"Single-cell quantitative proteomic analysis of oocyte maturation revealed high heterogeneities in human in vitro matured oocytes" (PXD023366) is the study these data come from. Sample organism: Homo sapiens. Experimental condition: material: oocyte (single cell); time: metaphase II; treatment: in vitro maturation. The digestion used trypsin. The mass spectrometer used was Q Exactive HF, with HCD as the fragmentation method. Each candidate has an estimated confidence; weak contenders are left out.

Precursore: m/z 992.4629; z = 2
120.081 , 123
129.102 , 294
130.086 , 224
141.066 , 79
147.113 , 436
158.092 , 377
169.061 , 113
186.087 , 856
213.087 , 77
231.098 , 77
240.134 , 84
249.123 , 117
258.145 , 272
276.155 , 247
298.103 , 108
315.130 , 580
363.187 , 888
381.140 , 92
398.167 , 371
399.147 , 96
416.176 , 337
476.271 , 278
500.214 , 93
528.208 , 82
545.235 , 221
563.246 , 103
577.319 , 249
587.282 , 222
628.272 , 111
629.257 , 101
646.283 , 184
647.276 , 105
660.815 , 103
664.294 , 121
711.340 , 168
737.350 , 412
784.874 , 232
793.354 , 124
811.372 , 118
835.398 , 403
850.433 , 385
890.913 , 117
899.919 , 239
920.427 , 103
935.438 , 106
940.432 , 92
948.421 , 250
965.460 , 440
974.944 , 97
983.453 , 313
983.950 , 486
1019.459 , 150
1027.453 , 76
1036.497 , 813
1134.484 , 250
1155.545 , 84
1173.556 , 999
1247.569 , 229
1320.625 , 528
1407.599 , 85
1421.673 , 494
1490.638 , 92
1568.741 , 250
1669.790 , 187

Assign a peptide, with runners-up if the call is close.
NAETFTFHADIC[+57.0215]TLSEK, probability 0.99

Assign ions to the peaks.
| m/z | ion |
|---|---|
| 1173.556 | y10 |
| 363.187 | y3 |
| 186.087 | b2 |
| 1036.497 | y9 |
| 315.130 | b3 |
| 1320.625 | y11 |
| 1421.673 | y12 |
| 983.950 | parent-NH3^2 |
| 965.460 | y8 |
| 147.113 | y1 |
| 737.350 | y6 |
| 835.398 | y14^2 |
| 850.433 | y7 |
| 158.092 | a2 |
| 398.167 | b4-H2O |
| 416.176 | b4 |
| 983.453 | parent-H2O^2 |
| 129.102 | y1-H2O |
| 476.271 | y4 |
| 258.145 | y2-H2O |
| 948.421 | b8 |
| 1134.484 | b10 |
| 1568.741 | y13 |
| 577.319 | y5 |
| 276.155 | y2 |
| 899.919 | y15^2 |
| 784.874 | y13^2 |
| 1247.569 | b11 |
| 130.086 | y1-NH3 |
| 587.282 | y10^2 |
| 545.235 | b5-H2O |
| 1669.790 | y14 |
| 646.283 | b6-H2O |
| 711.340 | y12^2 |
| 1019.459 | b9 |
| 793.354 | b7-H2O |
| 120.081 | immonium F |
| 664.294 | b6 |
| 890.913 | y15-H2O^2 |
| 249.123 | internal TF |
| 169.061 | b2-NH3 |
| 298.103 | b3-NH3 |
| 935.438 | y16^2 |
| 563.246 | b5 |
| 920.427 | a8 |
| 660.815 | y11^2 |
| 399.147 | b4-NH3 |
| 1490.638 | b13-H2O |
| 1407.599 | b12 |
| 1155.545 | y10-H2O |
| 213.087 | internal ET-H2O |
| 231.098 | internal ET |

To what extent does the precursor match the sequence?
The error is +3.5 ppm, given a calculated m/z of 992.4595.

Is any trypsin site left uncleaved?
It has none.